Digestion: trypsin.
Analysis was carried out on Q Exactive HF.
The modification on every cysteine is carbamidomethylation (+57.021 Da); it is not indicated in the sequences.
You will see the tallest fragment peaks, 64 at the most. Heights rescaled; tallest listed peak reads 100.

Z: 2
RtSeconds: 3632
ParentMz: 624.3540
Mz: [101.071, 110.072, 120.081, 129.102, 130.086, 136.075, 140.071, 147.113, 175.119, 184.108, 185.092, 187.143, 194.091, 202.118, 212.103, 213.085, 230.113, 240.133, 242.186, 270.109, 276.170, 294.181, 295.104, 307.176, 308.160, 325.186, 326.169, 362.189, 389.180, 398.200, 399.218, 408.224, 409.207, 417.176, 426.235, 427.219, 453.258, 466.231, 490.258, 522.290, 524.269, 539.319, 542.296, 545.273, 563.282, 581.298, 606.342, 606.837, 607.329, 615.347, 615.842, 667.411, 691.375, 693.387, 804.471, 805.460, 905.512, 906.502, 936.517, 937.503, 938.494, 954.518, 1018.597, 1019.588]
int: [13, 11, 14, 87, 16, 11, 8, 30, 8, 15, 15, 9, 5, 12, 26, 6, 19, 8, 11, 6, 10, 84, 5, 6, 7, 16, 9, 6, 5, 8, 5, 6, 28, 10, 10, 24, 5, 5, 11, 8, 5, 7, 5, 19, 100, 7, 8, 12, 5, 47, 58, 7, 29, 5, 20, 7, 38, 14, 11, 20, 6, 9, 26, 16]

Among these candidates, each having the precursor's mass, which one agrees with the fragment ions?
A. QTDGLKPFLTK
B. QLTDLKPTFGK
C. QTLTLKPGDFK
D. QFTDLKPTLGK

Candidate C. Matching the b and y ions to the spectrum gives 3 for A, 3 for B, 12 for C and 1 for D.

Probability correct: 99%
What each peak is: a1 101.071; immonium F 120.081; y1-H2O 129.102; y1-NH3 130.086; y1 147.113; a2 202.118; b2-H2O 212.103; b2-NH3 213.085; b2 230.113; LK internal 242.186; PGD internal 270.109; y2-H2O 276.170; y2 294.181; b3-H2O 325.186; b3-NH3 326.169; KPGD internal 398.200; y3 409.207; PGDF internal 417.176; b4-H2O 426.235; b4-NH3 427.219; y8²⁺ 453.258; y4 466.231; b5-H2O 539.319; b10-H2O²⁺ 542.296; y5-H2O 545.273; y5 563.282; parent-H2O²⁺ 615.347; parent-NH3²⁺ 615.842; b6-H2O 667.411; y6 691.375; y7 804.471; y8 905.512; b9-H2O 936.517; b9-NH3 937.503; b9 954.518; y9 1018.597